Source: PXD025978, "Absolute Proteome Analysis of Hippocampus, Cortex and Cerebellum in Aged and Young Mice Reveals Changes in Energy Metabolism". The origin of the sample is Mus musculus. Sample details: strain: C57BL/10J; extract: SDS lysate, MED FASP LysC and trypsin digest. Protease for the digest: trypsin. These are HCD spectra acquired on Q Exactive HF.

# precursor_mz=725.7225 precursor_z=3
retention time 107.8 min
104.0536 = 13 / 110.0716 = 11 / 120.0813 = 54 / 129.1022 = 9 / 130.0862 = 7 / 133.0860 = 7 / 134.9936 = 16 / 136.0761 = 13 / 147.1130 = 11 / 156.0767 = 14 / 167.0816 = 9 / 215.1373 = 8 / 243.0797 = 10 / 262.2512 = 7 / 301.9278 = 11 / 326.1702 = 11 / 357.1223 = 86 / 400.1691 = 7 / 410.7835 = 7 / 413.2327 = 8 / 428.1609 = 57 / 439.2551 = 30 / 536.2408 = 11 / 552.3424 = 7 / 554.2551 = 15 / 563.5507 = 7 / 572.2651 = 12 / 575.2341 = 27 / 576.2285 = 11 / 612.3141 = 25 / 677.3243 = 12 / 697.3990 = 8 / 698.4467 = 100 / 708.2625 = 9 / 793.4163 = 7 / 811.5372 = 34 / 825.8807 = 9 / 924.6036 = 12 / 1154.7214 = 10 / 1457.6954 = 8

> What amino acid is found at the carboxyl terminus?
The residue is lysine (K).

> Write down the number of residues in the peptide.
Residue count: 19.

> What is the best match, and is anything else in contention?
(pyro)-QMNAFLEGFTELLPIDLIK
Assignment confidence: 0.99

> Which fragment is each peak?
{"y(1)": 147.1130, "y(6)": 698.4467, "y(7)": 811.5372, "y(8)": 924.6036, "y(10)": 1154.7214, "b(2)": 243.0797, "b(3)": 357.1223, "b(4)": 428.1609, "b(5)": 575.2341, "y(1)-H2O": 129.1022, "y(1)-NH3": 130.0862, "a(4)": 400.1691, "PID internal": 326.1702, "LPID internal": 439.2551, "PIDLI internal": 552.3424, "imm. M": 104.0536, "imm. F": 120.0813}

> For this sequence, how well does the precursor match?
+5.7 ppm, based on a calculated m/z of 725.7184.

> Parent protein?
E3 ubiquitin-protein ligase NEDD4-like (Nedd4l, Q8CFI0), residues 852 to 870.

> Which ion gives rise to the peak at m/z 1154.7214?
Ion: y(10). m/z: 1154.7214. Corresponds to the last 10 residues (TELLPIDLIK), charge 1+.